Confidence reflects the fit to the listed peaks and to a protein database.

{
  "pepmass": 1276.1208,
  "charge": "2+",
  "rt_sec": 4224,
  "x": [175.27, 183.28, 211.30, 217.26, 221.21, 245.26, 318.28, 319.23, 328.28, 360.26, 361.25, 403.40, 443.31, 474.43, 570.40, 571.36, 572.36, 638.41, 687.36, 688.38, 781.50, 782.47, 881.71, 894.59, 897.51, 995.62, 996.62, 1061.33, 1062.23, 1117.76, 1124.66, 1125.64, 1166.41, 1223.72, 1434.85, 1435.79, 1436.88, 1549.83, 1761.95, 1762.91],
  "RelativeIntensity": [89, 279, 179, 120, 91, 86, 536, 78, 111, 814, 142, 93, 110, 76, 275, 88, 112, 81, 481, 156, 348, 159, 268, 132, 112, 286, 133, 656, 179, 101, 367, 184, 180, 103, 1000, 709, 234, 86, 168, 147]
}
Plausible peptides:
1) GYPLPFDPDDPNVETIGSYTVVR: 99%
Modifications: none | Calculated mass: 2550.2278 Da | Precursor error: -0.3 ppm | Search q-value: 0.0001 | Organism: Exaiptasia diaphana | Neutral mass: 2550.227 Da | Residues the ladder does not order: G1-Y2, P5-D7, P8-D9, P11-N12, G17-Y19, T20-V22
Ions assigned: 175.27: y1, 221.21: b2, 318.28: b3, 403.40: a4, 474.43: y4, 781.50: y7, 782.47: y7 isotope, 881.71: y16++, 894.59: y8, 995.62: y9, 996.62: y9 isotope, 1061.33: y19++, 1117.76: y20++, 1124.66: y10, 1125.64: y10 isotope, 1166.41: y21++, 1223.72: y11, 1434.85: y13, 1435.79: y13 isotope, 1549.83: y14, 1761.95: y16, 1762.91: y16 isotope

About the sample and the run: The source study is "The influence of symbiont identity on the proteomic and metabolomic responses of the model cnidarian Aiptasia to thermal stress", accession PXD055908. Taxon: Exaiptasia diaphana. Recorded for this sample: material: host tissue fraction (symbionts removed). The sample was digested using trypsin. Setup: Orbitrap Fusion Lumos, HCD. Expect fragment mass errors of up to 0.5 m/z.